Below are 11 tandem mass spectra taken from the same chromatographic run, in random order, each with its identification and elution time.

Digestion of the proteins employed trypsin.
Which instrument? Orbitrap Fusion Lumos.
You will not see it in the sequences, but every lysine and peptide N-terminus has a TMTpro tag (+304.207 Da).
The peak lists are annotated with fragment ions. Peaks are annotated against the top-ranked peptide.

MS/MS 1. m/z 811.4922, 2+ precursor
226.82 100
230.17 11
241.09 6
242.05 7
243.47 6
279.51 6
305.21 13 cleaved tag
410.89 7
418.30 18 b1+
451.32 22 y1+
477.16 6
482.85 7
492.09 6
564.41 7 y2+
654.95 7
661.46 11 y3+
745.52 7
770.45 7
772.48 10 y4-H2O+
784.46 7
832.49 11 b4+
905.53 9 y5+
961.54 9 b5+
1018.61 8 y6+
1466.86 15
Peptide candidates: {"LWLDEPLK": "99%"}
Retention time: 84.5 min

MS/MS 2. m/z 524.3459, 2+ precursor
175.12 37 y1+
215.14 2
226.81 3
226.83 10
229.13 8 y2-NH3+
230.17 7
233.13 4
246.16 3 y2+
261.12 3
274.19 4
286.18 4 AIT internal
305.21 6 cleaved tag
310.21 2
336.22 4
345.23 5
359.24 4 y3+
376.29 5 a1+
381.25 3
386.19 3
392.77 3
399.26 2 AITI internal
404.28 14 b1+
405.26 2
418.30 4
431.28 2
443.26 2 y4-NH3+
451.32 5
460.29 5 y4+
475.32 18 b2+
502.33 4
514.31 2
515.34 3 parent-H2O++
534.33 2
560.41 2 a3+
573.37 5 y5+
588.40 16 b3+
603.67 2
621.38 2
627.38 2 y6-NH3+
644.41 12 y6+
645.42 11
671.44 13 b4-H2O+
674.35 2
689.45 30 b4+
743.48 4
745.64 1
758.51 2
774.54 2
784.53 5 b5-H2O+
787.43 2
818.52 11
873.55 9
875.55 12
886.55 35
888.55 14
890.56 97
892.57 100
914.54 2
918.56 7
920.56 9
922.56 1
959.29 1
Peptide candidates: {"VAITIAR": "99%"}
Retention time: 57.6 min

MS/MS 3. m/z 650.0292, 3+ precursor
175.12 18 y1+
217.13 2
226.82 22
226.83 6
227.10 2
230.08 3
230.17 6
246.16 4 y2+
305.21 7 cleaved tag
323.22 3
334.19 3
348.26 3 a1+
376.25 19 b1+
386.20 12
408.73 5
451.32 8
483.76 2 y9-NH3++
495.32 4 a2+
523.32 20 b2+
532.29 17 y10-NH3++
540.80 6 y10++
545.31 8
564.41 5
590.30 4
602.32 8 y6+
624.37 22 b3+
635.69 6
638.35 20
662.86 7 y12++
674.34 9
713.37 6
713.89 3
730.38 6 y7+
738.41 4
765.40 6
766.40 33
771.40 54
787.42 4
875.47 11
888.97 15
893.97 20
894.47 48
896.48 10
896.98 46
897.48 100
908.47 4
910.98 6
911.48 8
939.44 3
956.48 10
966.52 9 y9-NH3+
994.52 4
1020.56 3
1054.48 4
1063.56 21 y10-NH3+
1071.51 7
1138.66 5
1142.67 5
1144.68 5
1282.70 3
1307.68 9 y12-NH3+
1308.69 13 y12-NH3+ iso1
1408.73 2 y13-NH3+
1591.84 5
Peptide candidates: {"AFTPFPPRQPTASAR": "99%"}
Retention time: 58.8 min

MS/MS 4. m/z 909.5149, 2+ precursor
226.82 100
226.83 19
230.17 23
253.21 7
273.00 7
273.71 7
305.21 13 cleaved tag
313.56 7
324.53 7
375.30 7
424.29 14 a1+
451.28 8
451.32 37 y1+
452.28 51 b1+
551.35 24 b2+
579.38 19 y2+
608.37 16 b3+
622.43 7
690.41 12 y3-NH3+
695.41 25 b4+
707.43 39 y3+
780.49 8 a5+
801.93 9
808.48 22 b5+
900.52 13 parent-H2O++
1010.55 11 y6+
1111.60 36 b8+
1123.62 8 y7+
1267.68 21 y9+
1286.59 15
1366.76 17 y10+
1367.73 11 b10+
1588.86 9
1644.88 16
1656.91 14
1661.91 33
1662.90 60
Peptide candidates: {"FVGSLTSDQQK": "99%"}
Retention time: 63.4 min

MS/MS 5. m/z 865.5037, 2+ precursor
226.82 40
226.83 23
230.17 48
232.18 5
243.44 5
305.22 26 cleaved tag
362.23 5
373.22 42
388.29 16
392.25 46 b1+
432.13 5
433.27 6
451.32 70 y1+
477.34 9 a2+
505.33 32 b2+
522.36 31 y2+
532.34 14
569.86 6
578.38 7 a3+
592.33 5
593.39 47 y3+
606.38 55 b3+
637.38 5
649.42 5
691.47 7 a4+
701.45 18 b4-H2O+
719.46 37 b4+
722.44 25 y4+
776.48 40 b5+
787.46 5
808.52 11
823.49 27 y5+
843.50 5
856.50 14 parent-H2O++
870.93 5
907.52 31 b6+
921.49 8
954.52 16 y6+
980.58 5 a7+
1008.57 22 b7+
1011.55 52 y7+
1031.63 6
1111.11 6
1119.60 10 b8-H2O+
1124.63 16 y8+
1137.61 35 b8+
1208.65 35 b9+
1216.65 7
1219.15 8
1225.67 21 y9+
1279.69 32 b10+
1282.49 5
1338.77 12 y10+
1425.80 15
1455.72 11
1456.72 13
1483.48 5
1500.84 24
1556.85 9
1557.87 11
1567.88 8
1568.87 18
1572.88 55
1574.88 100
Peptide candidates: {"SLTLGMTEAAK": "99%"}
Retention time: 67.8 min

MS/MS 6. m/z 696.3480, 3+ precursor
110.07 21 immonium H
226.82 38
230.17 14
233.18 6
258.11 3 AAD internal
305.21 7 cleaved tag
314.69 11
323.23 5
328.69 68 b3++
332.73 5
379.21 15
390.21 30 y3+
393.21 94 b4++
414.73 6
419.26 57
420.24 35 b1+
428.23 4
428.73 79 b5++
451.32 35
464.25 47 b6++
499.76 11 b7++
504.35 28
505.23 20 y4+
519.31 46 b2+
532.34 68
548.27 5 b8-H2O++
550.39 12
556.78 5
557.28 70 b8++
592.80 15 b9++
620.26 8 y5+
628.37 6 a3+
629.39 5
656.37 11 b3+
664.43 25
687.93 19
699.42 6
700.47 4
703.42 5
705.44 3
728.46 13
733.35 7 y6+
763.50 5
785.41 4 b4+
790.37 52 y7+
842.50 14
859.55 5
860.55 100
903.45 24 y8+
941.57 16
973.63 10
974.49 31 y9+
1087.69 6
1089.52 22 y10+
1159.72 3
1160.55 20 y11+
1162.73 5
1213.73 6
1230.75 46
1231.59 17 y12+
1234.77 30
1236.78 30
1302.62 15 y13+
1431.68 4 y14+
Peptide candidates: {"DVHEAAADALGLDDSQR": "99%"}
Probably co-isolated: NIPVNVK, 2+, precursor 696.45. Ions: 451.32: y1+; 532.34: b2+; 550.39: y2+; 629.39: b3+; 664.43: y3+; 728.46: b4+; 763.50: y4+; 842.50: b5+; 860.55: y5+; 941.57: b6+; 973.63: y6+
Retention time: 58.0 min

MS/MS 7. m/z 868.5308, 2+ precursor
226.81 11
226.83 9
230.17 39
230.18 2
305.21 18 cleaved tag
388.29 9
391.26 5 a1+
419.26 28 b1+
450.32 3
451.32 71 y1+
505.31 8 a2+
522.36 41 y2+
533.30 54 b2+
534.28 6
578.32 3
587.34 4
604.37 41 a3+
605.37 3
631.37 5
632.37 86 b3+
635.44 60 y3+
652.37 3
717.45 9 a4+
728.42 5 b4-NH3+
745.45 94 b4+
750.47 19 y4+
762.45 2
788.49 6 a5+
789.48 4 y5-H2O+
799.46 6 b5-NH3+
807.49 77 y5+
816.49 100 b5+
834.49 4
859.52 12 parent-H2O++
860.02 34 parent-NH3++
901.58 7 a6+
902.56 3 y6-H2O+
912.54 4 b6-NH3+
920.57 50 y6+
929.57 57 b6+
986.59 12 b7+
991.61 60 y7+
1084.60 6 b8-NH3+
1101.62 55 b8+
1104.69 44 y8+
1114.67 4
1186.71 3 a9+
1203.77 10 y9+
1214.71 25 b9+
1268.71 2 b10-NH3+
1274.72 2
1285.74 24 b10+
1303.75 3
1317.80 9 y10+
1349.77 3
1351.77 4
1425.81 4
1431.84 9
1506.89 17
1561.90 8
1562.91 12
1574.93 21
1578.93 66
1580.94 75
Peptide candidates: {"NNVLALGDLAK": "99%"}
Retention time: 77.9 min

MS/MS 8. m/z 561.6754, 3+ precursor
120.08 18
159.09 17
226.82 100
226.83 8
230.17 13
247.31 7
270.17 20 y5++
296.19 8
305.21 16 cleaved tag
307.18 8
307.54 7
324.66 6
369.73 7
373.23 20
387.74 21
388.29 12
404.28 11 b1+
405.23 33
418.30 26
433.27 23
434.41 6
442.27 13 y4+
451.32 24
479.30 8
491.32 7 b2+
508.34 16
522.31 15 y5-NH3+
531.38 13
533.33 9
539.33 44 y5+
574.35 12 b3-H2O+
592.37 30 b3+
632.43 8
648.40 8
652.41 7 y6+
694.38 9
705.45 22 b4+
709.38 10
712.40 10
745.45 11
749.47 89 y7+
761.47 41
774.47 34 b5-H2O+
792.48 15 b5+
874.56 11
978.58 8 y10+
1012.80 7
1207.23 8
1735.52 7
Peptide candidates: {"VSTLSAAPLPPGLR": "99%"}
Retention time: 74.5 min

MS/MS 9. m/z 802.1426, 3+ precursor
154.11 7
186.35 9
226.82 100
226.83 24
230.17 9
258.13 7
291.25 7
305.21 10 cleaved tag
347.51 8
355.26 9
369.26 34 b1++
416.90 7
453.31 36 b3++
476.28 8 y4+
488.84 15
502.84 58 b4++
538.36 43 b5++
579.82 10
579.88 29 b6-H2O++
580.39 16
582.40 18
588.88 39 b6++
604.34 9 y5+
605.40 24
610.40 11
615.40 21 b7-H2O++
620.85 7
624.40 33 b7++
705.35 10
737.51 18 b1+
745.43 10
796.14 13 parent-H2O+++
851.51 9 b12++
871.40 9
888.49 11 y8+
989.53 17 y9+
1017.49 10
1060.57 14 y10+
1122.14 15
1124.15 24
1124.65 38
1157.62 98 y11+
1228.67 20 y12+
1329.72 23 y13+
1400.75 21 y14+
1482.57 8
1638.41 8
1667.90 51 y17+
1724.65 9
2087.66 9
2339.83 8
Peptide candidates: {"KPAVATAPATGQVQSLTR": "99%"}
Retention time: 53.9 min

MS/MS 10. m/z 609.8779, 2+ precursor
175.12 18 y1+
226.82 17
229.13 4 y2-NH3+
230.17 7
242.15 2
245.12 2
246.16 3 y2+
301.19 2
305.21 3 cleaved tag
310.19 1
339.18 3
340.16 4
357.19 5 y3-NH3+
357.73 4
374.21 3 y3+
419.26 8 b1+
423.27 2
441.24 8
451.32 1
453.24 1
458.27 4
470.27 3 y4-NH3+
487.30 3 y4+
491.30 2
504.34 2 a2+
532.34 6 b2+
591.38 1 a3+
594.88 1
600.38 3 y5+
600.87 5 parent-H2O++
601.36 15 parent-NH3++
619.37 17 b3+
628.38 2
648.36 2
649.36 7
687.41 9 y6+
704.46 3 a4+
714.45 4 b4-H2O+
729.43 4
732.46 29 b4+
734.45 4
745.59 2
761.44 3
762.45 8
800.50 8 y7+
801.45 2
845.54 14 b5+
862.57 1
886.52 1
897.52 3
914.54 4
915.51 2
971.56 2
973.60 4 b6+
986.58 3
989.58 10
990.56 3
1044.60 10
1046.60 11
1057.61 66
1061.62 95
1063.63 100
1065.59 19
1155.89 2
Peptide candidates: {"NLSLLQAR": "99%"}
Probably co-isolated: WTGIPVSR, 2+, precursor 610.36. Ions: 458.27: y4+; 628.38: y6+; 649.36: b3+; 729.43: y7+; 762.45: b4+
Retention time: 62.9 min

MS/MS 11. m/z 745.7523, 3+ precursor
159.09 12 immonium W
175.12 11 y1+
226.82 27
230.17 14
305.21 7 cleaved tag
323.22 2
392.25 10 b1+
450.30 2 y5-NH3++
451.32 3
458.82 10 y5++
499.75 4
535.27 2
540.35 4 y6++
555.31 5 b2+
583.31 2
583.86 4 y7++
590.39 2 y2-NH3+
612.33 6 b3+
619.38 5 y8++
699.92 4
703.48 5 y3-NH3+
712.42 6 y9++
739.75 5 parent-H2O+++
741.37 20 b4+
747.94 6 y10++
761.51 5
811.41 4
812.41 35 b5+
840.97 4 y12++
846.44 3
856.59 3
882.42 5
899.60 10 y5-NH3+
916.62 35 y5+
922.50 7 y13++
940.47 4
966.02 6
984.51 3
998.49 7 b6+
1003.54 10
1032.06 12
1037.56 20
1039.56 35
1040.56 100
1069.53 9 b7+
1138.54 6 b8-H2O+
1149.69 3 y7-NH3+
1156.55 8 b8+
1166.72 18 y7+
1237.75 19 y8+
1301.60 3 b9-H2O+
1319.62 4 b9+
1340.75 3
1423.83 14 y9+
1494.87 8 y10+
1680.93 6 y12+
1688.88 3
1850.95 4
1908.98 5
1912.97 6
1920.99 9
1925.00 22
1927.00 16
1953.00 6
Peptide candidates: {"SYGEAWASYPVLKR": "99%"}
Retention time: 70.4 min